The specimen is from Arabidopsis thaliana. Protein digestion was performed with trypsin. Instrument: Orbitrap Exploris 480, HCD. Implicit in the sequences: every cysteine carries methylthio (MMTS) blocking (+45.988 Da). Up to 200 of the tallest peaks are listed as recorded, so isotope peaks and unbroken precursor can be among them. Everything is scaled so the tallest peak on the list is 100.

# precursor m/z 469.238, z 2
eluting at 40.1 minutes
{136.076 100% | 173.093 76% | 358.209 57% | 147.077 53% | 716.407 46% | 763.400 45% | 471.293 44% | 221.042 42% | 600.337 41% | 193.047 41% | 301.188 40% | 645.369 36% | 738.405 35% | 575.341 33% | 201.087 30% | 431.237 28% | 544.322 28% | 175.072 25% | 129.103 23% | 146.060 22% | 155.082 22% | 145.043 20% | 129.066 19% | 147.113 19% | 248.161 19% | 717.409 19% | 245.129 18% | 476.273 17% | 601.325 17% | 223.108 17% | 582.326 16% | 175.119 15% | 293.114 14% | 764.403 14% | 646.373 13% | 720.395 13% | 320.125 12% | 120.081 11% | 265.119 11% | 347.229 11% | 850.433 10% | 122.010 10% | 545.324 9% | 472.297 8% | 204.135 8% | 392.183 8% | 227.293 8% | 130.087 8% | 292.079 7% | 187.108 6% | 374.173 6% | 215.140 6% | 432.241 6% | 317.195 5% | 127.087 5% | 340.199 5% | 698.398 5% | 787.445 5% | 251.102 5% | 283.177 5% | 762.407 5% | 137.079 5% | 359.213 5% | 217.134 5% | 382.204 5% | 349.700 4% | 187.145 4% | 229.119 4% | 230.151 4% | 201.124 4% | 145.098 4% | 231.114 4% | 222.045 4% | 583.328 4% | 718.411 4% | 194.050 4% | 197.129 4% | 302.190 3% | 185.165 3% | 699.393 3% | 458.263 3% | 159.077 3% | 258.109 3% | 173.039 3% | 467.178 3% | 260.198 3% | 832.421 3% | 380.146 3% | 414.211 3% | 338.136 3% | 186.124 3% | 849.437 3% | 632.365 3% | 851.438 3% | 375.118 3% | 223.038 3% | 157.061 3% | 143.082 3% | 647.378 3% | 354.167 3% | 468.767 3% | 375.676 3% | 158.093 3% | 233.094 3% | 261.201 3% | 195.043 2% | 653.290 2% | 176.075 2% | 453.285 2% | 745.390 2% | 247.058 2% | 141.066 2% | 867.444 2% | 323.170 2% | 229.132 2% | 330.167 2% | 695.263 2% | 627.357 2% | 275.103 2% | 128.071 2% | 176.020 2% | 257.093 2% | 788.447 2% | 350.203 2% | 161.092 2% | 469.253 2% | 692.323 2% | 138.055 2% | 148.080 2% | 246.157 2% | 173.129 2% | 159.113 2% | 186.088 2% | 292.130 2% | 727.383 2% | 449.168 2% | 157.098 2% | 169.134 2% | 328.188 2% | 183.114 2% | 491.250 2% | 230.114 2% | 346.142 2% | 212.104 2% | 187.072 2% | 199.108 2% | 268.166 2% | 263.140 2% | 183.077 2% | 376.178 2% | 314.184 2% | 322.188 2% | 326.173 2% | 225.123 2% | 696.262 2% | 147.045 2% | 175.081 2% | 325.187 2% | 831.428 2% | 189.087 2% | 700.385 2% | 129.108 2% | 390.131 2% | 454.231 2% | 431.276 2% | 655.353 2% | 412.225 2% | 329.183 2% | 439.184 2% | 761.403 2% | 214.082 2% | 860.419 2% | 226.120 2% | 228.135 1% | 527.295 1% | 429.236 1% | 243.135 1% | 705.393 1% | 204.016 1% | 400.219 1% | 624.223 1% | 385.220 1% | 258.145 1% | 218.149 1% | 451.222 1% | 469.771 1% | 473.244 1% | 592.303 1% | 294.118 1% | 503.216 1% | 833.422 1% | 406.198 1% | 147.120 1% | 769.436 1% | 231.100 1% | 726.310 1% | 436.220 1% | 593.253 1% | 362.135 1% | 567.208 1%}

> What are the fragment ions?
y1 +K = 147.11, y2 +G = 204.14, y3 +P = 301.19, y4 +G = 358.21, y5 +L = 471.29, y6 +E = 600.34, y7 +Y = 763.40, y7(2+) = 382.20, y8 +S = 850.43, b2 +SS = 175.07, b3 +Y = 338.14, b4 +E = 467.18, y1-H2O = 129.10, y1-NH3 = 130.09, y2-H2O = 186.12, y2-NH3 = 187.11, y3-H2O = 283.18, y4-H2O = 340.20, y6-H2O = 582.33, y7-H2O = 745.39, y8-H2O = 832.42, b2-H2O = 157.06, b3-H2O = 320.13, b4-H2O = 449.17, a2 = 147.08, a4 = 439.18, internal GPG = 212.10, internal LGP = 268.17, internal LGPG = 325.19, internal SYE-H2O = 362.14, internal SYE = 380.15, internal YEL = 406.20, imm. Y = 136.08, imm. Y iso1 = 137.08, a2 iso1 = 148.08, y3 iso1 = 302.19, y4 iso1 = 359.21, y5 iso1 = 472.30, y6-H2O iso1 = 583.33, y7 iso1 = 764.40, y8-H2O iso1 = 833.42, y8 iso1 = 851.44

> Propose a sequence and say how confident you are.
SSYELGPGK
Conf.: fairly confident, 90%

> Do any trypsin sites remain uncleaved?
None present.